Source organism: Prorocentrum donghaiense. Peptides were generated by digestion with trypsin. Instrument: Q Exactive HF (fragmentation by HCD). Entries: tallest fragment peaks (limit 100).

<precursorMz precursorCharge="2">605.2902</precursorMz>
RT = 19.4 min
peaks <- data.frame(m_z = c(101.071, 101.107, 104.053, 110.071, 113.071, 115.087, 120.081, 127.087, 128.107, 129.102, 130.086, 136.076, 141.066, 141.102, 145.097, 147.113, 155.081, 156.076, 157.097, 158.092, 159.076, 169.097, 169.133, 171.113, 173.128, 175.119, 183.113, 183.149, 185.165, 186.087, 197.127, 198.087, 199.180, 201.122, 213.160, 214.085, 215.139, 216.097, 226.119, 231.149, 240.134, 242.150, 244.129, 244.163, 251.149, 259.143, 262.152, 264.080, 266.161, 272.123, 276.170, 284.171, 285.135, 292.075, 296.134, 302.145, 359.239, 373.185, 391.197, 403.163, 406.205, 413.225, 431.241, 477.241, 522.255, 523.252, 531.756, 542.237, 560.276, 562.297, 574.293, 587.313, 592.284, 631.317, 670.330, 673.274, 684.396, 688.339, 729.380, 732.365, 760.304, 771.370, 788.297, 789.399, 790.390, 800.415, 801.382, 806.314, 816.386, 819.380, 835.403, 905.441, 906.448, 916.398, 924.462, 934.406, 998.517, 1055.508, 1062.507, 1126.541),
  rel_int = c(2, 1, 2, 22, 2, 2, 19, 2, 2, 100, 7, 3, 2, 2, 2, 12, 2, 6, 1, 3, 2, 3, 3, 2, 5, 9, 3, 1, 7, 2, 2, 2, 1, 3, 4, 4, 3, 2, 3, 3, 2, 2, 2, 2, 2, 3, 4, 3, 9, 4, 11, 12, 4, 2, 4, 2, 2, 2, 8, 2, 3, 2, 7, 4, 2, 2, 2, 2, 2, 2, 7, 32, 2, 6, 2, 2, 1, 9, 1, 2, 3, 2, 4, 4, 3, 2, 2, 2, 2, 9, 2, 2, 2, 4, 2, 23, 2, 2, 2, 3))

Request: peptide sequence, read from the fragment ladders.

Charge 2+ and m/z 605.2902 put the neutral mass of the precursor at 1208.566 Da.

y series, C-terminal end first, starting from the mass of water plus a proton (19.018):
y1 147.113: +128.095 = K
y2 284.171: +137.058 = H
y3 431.241: +147.070 = F
y4 560.276: +129.035 = E
y5 631.317: +71.041 = A
y6 688.339: +57.022 = G
y7 819.380: +131.041 = M
y8 934.406: +115.026 = D
y9 1062.507: +128.101 = K
Step from the last y ion to MH+: 147.07 = F

The b ladder begins at 1.007 (a proton) and is read from the N-terminus:
b2 276.170: +275.163 = possibly F + K (order not shown)
b3 391.197: +115.027 = D

Assigned peptide FKDMGAEFHK, theoretical mass 1208.565 Da.

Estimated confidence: 99%
Marked peaks:
mz,ion
101.107,imm(K)
104.053,imm(M)
110.071,imm(H)
120.081,imm(F)
129.102,y1-18
130.086,y1-17
147.113,y1
259.143,b2-17
266.161,y2-18
276.170,b2
284.171,y2
373.185,b3-18
391.197,b3
431.241,y3
531.756,y9(2+)
560.276,y4
631.317,y5
670.330,y6-18
688.339,y6
819.380,y7
916.398,y8-18
934.406,y8
1062.507,y9